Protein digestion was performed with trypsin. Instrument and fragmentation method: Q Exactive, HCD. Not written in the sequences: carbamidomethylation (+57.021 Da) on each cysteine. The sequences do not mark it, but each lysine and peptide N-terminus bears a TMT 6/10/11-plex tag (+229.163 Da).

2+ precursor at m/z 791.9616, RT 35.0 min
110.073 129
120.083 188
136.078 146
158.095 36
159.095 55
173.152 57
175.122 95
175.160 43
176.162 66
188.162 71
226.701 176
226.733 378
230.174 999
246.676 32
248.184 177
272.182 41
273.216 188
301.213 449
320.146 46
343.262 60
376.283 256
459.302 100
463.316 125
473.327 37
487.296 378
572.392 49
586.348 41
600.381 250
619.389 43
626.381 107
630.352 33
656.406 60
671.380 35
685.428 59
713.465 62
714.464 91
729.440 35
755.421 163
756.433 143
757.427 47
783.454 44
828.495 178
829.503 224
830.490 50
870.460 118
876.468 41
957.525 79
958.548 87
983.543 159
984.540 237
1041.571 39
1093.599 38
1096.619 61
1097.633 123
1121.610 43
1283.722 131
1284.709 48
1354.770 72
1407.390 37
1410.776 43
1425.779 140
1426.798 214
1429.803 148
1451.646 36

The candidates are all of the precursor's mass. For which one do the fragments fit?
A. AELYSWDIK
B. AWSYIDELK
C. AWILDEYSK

C, i.e. AWILDEYSK. b and y ion matches: 2 for A, 4 for B and 12 for C.

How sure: secure
Peak assignments:
136.078,imm(Y)
159.095,imm(W)
230.174,whole tag
273.216,a1
301.213,b1
376.283,y1
459.302,a2
463.316,y2
487.296,b2
572.392,a3
600.381,b3
626.381,y3
713.465,b4
755.421,y4
756.433,y4 M+1
757.427,y4 M+2
783.454,p-NH3^2
828.495,b5
870.460,y5
983.543,y6
1096.619,y7